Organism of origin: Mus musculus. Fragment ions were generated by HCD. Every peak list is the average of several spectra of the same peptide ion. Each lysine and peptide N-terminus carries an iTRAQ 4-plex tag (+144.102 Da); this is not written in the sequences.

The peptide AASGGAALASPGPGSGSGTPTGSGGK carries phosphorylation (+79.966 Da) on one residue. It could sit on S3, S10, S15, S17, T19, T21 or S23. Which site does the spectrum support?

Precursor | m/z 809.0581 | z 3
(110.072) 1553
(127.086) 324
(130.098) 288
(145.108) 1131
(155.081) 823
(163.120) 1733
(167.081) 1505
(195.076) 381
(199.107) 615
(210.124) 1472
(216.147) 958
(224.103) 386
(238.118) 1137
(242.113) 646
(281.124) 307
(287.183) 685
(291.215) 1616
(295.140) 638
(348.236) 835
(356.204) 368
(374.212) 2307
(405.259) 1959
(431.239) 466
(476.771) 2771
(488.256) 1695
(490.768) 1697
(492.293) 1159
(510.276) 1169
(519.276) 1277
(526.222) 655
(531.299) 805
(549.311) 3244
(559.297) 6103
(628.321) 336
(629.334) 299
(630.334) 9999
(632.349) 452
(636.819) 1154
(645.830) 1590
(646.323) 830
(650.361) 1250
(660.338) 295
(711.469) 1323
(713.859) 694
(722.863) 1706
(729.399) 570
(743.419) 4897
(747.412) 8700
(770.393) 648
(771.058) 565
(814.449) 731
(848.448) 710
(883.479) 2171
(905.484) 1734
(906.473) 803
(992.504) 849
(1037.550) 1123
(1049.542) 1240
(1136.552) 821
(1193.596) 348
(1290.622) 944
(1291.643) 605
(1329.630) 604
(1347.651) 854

S10 carries the modification: AASGGAALAS[Phospho]PGPGSGSGTPTGSGGK. Compatible with y14++ at 645.830, y16++ at 722.863 and y14 at 1290.622: S10. Not compatible: S15. A modification at S10 accounts for b6 at 559.297, b7 at 630.334 and b8 at 743.419, whereas one at S3 does not. Evidence: y14++ at 645.830, y16++ at 722.863 and y11 at 1049.542. Fits S10. Does not fit S17.

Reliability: 0.99
Peaks accounted for:
127.086  int PG-CO
145.108  tag ion
155.081  int PG
199.107  int TP
216.147  b1
224.103  int PGS-H2O
242.113  int PGS
287.183  b2
291.215  y1
348.236  y2
356.204  b3-H2O
374.212  b3
405.259  y3
431.239  b4
488.256  b5
492.293  y4
531.299  y5-H2O
549.311  y5
559.297  b6
630.334  b7
632.349  y6-H2O
636.819  y14-H2O++
645.830  y14++
646.323  y14++ M+1
650.361  y6
713.859  y16-H2O++
722.863  y16++
729.399  y7-H2O
743.419  b8
747.412  y7
814.449  b9
848.448  y8
883.479  b10-H3PO4
905.484  y9
906.473  y9 M+1
992.504  y10
1037.550  b12-H3PO4
1049.542  y11
1136.552  y12
1193.596  y13
1290.622  y14
1291.643  y14 M+1
1329.630  y15-H2O
1347.651  y15